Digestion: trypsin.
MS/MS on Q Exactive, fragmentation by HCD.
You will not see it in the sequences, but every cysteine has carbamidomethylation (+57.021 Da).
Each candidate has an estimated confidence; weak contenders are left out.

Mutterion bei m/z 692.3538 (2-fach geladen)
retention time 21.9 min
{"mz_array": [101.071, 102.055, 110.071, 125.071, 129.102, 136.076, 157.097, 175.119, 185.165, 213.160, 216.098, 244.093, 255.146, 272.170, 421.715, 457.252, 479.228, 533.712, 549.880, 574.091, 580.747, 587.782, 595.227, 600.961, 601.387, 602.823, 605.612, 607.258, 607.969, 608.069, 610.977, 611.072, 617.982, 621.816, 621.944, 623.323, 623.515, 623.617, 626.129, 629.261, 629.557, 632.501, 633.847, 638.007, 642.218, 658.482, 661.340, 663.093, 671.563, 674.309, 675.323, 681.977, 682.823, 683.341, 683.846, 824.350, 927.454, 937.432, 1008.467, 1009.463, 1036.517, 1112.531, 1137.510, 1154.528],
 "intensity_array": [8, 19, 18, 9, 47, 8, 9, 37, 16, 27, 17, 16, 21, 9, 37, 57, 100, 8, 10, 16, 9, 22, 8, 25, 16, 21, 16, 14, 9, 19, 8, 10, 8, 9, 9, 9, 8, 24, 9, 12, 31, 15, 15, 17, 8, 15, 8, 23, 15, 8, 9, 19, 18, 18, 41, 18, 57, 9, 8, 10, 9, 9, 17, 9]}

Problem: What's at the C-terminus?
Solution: Arginine, symbol R.

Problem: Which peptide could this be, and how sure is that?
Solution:
* VLVDDRNDNAPR (very strong)

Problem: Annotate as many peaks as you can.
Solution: y1 175.12, a2 185.17, b2 213.16, y2-NH3 255.15, y2 272.17, y7++ 421.72, y4 457.25, y8++ 479.23, precursor-H2O++ 683.34, precursor-NH3++ 683.85, b8 927.45, b10 1112.53, y10-NH3 1154.53

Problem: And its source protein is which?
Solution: Protocadherin gamma-B4 (PCDHGB4, Q9UN71, Homo sapiens), residues 548 to 559 (other genes whose proteins hold it: 1).